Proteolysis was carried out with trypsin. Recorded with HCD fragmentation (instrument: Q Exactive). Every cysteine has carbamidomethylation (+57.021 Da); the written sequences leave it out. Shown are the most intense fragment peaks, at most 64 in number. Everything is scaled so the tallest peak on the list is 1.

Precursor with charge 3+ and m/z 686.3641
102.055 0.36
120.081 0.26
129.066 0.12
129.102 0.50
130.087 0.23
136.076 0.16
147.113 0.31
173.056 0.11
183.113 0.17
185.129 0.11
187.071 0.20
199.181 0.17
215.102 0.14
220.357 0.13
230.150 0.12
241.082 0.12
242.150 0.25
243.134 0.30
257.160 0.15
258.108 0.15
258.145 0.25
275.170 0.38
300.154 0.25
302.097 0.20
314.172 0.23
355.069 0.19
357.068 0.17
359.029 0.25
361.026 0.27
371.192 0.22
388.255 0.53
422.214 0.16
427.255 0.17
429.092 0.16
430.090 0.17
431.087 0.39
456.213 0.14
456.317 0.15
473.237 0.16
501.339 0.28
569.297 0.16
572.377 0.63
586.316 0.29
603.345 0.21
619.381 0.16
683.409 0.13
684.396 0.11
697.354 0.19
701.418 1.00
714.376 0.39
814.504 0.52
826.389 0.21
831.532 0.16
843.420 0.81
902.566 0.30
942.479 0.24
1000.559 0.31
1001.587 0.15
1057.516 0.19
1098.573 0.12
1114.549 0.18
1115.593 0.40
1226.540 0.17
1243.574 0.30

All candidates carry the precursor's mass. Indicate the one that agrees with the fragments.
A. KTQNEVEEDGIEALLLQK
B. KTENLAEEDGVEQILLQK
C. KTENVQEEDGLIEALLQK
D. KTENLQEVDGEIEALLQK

D.

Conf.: almost certain
Ions assigned: 102.06 -> Imm-E | 129.10 -> y1-H2O | 130.09 -> y1-NH3 | 147.11 -> y1 | 173.06 -> int(DG) | 185.13 -> int(AL) | 187.07 -> int(GE) | 215.10 -> int(VD) | 230.15 -> b2 | 242.15 -> int(LQ) | 243.13 -> int(EI) | 257.16 -> y2-H2O | 258.11 -> int(QE) | 258.15 -> y2-NH3 | 275.17 -> y2 | 300.15 -> int(GEI) | 302.10 -> int(DGE) | 314.17 -> int(IEA) | 371.19 -> int(LQE) | 388.26 -> y3 | 422.21 -> b7(2+) | 427.26 -> int(IEAL) | 456.21 -> b4-NH3 | 473.24 -> b4 | 501.34 -> y4 | 569.30 -> b5-NH3 | 572.38 -> y5 | 586.32 -> b5 | 683.41 -> y6-H2O | 684.40 -> y6-NH3 | 697.35 -> b6-NH3 | 701.42 -> y6 | 714.38 -> b6 | 814.50 -> y7 | 826.39 -> b7-NH3 | 843.42 -> b7 | 942.48 -> b8 | 1000.56 -> y9 | 1057.52 -> b9 | 1098.57 -> y10-NH3 | 1114.55 -> b10 | 1115.59 -> y10 | 1226.54 -> b11-NH3 | 1243.57 -> b11